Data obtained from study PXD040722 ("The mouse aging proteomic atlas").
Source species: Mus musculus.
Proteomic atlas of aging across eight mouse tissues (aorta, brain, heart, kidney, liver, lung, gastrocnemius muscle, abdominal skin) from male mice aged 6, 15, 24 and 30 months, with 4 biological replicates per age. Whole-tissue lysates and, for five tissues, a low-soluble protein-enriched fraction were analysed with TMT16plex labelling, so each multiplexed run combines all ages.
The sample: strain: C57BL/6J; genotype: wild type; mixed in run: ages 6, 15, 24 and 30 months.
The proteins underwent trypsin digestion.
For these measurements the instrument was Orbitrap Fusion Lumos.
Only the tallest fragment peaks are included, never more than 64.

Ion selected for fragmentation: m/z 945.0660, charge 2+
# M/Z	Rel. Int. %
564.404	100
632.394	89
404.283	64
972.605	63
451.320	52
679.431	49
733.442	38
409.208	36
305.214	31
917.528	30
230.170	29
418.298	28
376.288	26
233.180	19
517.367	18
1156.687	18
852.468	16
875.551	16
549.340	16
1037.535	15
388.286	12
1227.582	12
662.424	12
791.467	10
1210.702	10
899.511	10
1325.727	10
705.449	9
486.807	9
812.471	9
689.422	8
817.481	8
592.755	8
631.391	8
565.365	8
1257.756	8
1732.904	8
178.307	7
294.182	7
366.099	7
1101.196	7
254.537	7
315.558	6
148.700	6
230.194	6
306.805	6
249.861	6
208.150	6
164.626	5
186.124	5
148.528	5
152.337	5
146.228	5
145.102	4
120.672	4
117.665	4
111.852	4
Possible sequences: {"[TMTpro]-VLDTPSPPVN[Deamidated]LK[TMTpro]": "99%"}
Formula: C74[13C]14H147N15[15N]4O25 | Theoretical neutral mass: 1888.1167 Da | Precursor mass error: +0.4 ppm | Share of listed intensity explained: 67% | Cleavages seen: 9 of 11 | Neutral mass: 1888.117 Da
Fragment ions: [(294.182, "int(PPV)"), (305.214, "cleaved tag"), (376.288, "a1"), (404.283, "b1"), (409.208, "int(PPVN[Deamidated])"), (451.320, "y1"), (486.807, "y6 2+"), (517.367, "b2"), (564.404, "y2"), (632.394, "b3"), (679.431, "y3"), (705.449, "a4"), (733.442, "b4"), (875.551, "y5"), (899.511, "b6-H2O"), (917.528, "b6"), (972.605, "y6"), (1156.687, "y8"), (1210.702, "b9"), (1325.727, "b10")]